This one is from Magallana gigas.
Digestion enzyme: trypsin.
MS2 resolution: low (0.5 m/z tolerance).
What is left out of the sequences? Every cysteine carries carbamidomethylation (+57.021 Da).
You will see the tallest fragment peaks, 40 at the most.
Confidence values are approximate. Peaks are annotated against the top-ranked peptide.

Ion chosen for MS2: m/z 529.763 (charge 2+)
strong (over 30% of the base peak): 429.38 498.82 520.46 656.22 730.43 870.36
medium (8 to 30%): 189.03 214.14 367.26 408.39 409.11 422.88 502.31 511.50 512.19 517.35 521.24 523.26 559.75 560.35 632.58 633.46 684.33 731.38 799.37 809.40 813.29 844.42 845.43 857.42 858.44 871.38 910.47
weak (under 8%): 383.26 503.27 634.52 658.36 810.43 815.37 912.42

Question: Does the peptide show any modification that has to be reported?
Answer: No, none to report.

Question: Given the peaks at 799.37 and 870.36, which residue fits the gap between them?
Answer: The residue mass of alanine (A) is 71.04, which matches the gap of 70.99.

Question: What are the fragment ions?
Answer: y5 = 684.33; y6 = 799.37; y7 = 870.36; b2 = 189.03; b7 = 813.29; b8 = 912.42; precursor-H2O^2+ = 520.46; y7 isotope = 871.38

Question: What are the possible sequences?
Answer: TSADQYFVK
Est. probability: 98%

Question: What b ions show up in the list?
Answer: b2, b7 and b8.